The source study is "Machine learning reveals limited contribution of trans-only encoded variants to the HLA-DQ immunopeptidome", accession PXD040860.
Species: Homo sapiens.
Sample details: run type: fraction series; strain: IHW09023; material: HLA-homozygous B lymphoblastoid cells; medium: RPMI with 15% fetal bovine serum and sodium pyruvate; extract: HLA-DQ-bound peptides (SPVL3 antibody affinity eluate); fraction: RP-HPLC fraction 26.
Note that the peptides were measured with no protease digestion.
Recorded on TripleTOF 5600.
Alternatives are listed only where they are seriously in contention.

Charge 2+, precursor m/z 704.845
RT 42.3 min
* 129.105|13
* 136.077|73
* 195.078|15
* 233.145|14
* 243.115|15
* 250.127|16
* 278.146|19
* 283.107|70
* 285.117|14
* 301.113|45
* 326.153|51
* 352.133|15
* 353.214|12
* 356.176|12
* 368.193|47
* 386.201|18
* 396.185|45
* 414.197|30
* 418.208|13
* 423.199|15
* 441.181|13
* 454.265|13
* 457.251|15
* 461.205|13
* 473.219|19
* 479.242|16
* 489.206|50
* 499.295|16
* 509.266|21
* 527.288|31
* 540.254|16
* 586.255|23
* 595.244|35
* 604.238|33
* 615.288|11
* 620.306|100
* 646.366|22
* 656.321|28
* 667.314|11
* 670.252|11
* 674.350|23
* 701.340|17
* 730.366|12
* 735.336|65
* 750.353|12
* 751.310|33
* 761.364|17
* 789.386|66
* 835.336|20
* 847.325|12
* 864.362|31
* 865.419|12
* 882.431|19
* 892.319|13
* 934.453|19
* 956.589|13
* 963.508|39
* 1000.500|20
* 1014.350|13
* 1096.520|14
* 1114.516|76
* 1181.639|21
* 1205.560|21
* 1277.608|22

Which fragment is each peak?
y5 620.306
y6 735.336
y7 882.431
b3 301.113
b4 414.197
b5 527.288
b6 674.350
b7 789.386
b9 1000.500
b10 1114.516
b11 1277.608
y7-H2O 864.362
y10-NH3 1205.560
b3-H2O 283.107
b4-H2O 396.185
b5-H2O 509.266
b6-H2O 656.321
b10-H2O 1096.520
a4 386.201
a5 499.295
a6 646.366
int. PNN 326.153
int. DPNN 441.181
int. PNNY 489.206
Y immonium 136.077

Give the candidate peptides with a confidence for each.
EGNLIFDPNNYL (confidence 99%)